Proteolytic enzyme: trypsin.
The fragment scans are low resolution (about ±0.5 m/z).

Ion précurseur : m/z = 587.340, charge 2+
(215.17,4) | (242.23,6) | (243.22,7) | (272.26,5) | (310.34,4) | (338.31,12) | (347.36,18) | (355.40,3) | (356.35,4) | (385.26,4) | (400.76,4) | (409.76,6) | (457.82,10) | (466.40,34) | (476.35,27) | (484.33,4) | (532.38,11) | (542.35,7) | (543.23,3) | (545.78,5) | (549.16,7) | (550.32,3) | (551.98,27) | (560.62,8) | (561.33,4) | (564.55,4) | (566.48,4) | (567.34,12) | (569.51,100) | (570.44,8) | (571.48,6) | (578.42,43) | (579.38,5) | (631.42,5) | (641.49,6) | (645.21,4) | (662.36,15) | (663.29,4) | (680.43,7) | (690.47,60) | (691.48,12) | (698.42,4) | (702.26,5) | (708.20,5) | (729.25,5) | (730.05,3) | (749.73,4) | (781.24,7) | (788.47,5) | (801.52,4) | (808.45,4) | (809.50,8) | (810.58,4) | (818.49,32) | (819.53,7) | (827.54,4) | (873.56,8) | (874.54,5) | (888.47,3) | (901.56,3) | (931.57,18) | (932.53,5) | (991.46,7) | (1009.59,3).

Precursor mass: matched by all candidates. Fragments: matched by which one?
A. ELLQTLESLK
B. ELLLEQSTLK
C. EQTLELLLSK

A, i.e. ELLQTLESLK. b and y ions matched to peaks: 12 for A, 6 for B and 3 for C.

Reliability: 0.99
Labelled peaks:
347.36,y3+ +SLK
476.35,y4+ +E
690.47,y6+ +TL
818.49,y7+ +Q
409.76,y7++
931.57,y8+ +L
356.35,b3+ +ELL
484.33,b4+ +Q
698.42,b6+ +TL
827.54,b7+ +E
242.23,y2-H2O+
801.52,y7-NH3+
338.31,b3-H2O+
567.34,b5-H2O+
680.43,b6-H2O+
809.50,b7-H2O+
1009.59,b9-H2O+
215.17,a2+
466.40,y8++ or b4-H2O+
578.42,precursor-H2O++
691.48,y6+ M+1
819.53,y7+ M+1
932.53,y8+ M+1